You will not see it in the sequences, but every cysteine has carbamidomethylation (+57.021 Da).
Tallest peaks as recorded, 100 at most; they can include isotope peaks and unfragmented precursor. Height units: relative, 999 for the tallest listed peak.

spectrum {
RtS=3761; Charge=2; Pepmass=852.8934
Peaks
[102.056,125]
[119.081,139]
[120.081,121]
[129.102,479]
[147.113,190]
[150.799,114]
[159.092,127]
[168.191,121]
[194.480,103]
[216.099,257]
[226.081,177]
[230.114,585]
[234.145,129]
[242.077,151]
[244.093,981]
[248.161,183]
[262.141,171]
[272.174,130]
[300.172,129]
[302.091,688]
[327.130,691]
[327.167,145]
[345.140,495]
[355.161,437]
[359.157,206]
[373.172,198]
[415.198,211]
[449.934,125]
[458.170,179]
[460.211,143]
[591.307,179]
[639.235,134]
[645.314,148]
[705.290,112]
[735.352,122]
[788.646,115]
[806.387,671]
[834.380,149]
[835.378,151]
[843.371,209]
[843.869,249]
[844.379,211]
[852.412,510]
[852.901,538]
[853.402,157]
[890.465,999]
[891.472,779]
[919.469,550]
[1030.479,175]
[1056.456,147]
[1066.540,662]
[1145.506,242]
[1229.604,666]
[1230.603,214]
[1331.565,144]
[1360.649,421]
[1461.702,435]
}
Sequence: NETMYFIADSEKEK (confidence 0.99)
Chemical formula: C74H113N17O27S; Calculated mass: 1703.7713 Da; Error: +0.6 ppm; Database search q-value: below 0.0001; Neutral mass: 1703.772 Da; Stretches of unproven order: N1-E2, D9-E13
Labelled peaks:
102.056 E immonium
120.081 F immonium
129.102 y1-H2O
147.113 y1
216.099 a2
226.081 b2-H2O
244.093 b2
327.130 b3-H2O
345.140 b3
458.170 b4-H2O
639.235 b5
735.352 y6
806.387 y7
919.469 y8
1066.540 y9
1229.604 y10
1230.603 y10 13C
1360.649 y11
1461.702 y12

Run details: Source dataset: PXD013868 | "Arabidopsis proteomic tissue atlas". Species of origin: Arabidopsis thaliana. Conditions of this sample: strain: Columbia-0; genotype: wild type. Digestion: trypsin. Measured on Q Exactive HF (HCD).